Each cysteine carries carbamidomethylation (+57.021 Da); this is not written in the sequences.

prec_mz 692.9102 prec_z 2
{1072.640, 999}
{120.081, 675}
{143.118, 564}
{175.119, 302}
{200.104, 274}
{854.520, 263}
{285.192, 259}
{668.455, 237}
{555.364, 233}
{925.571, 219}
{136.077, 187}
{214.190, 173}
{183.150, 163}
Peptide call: AAGIFAWLPLGLR (confidence 99%)
Precursor error: +2.3 ppm
Matched intensity: 70%
Bond coverage: 7 of 12
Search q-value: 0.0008
Neutral mass: 1383.806 Da
Cleavage: one end was not made by the enzyme
Fragment assignments: 120.081 -> imm F | 175.119 -> y1 | 200.104 -> b3 | 555.364 -> y5 | 668.455 -> y6 | 854.520 -> y7 | 925.571 -> y8 | 1072.640 -> y9

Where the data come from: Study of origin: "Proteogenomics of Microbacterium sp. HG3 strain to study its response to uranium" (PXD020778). This one is from Microbacterium sp. The protein sample was treated with trypsin for digestion. Acquisition was done on Q Exactive HF.